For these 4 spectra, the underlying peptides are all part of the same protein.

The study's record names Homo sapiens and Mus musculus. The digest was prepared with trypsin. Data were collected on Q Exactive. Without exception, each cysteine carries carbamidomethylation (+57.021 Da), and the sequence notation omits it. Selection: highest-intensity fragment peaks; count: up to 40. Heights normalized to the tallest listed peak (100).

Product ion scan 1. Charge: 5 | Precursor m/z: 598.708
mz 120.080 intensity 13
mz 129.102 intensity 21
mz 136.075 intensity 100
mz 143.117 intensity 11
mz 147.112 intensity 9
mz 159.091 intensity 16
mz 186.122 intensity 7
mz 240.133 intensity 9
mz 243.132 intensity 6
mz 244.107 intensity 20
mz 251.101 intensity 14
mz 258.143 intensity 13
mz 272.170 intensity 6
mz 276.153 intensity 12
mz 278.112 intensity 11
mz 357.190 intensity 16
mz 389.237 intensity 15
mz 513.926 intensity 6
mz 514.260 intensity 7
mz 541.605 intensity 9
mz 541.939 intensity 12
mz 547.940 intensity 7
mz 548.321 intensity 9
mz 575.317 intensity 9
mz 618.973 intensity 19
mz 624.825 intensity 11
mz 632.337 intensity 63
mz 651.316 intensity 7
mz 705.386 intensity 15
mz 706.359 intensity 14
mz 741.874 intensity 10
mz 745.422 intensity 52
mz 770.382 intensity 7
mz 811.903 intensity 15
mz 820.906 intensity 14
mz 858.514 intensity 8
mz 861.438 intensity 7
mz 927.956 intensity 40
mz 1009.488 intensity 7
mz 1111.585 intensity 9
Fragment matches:
mz,ion
147.112,y1
276.153,y2
389.237,y3
575.317,y4
632.337,y5
745.422,y6
186.122,b2
514.260,b5
651.316,b6
1111.585,b10
624.825,b11^2+
706.359,b12^2+
741.874,b13^2+
770.382,b14^2+
513.926,b14^3+
820.906,b15^2+
927.956,b17^2+
618.973,b17^3+
1009.488,b18^2+
129.102,y1-H2O
258.143,y2-H2O
811.903,b15-H2O^2+
861.438,b16-H2O^2+
243.132,int LE
244.107,int GW
278.112,int YN
357.190,int LGW
120.080,immonium F
136.075,immonium Y
159.091,immonium W
Best hit: GKQEAHFSLIHYAGTVDYNILGWLEK - 0.99

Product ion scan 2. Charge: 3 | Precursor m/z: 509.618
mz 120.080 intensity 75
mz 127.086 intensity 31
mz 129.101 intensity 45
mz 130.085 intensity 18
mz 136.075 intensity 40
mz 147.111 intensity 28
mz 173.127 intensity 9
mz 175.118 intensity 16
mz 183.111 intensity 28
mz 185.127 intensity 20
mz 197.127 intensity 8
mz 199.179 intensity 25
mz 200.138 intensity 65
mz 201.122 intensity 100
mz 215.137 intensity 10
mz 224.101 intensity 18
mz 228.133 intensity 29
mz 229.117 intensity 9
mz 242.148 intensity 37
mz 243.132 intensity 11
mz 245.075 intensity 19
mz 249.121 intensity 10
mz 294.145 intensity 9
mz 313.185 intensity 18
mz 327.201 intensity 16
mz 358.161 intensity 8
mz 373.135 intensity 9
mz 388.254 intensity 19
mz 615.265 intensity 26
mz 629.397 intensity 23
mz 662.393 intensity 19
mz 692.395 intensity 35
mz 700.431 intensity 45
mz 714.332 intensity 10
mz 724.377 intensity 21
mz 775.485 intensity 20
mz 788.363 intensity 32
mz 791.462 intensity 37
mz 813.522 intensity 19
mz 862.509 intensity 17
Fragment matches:
mz,ion
147.111,y1
388.254,y3
629.397,y5
700.431,y6
813.522,y7
243.132,b2
358.161,b3
615.265,b5
714.332,b6
129.101,y1-H2O
130.085,y1-NH3
215.137,a2
313.185,int ALQ
373.135,int DEQ
Best hit: IEDEQVLALQLQK - 0.99

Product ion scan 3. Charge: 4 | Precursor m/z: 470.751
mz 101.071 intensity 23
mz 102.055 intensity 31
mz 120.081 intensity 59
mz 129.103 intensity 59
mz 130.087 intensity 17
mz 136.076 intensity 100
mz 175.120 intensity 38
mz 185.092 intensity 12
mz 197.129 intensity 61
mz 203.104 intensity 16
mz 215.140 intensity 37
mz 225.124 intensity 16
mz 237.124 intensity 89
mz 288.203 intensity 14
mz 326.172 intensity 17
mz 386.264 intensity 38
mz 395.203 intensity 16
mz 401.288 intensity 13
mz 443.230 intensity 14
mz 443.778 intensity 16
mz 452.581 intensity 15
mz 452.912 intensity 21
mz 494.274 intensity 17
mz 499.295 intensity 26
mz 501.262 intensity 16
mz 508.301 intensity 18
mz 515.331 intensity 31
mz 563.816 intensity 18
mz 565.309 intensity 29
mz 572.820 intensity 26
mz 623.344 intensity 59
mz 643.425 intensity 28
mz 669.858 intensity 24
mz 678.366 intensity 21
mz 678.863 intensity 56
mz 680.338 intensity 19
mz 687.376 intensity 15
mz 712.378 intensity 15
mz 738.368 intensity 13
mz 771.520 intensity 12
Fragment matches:
mz,ion
175.120,y1
288.203,y2
401.288,y3
515.331,y4
643.425,y5
771.520,y6
386.264,y6^2+
443.778,y7^2+
508.301,y8^2+
572.820,y9^2+
623.344,y10^2+
687.376,y11^2+
499.295,y8-H2O^2+
563.816,y9-H2O^2+
678.366,y11-H2O^2+
678.863,y11-NH3^2+
225.124,b2-H2O
326.172,b3-H2O
102.055,a1
215.140,a2
101.071,immonium Q
136.076,immonium Y
Best hit: ELTYQTEEDKKNLLR - 0.99

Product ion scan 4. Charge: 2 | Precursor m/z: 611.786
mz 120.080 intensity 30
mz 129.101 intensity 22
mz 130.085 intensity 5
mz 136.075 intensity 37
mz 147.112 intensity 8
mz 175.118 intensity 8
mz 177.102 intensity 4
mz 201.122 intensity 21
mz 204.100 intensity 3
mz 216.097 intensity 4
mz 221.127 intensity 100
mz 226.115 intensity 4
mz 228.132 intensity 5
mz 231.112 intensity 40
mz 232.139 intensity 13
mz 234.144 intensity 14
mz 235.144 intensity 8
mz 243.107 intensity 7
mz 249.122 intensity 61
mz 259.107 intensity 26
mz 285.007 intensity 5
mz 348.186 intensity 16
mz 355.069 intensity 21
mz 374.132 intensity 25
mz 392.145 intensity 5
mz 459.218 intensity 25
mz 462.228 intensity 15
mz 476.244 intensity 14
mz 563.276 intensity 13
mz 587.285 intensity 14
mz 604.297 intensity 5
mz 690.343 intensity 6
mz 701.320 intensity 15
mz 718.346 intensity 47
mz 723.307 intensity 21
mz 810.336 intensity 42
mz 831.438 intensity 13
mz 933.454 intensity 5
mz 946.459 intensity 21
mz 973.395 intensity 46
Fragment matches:
mz,ion
147.112,y1
234.144,y2
348.186,y3
476.244,y4
604.297,y5
718.346,y6
831.438,y7
946.459,y8
392.145,b3
129.101,y1-H2O
130.085,y1-NH3
459.218,y4-NH3
587.285,y5-NH3
701.320,y6-NH3
259.107,b2-H2O
374.132,b3-H2O
249.122,a2
228.132,int IN
243.107,int NQ
120.080,immonium F
Best hit: EFDINQQNSK - 0.99
Probable co-eluting peptide: TFYSCTTEGR, 2+, precursor 611.26. Ions: y1 175.118, y2 232.139, y4 462.228, y5 563.276, y6 723.307, y7 810.336, y8 973.395

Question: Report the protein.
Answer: Myosin-6 (MYH6, P13533, Homo sapiens).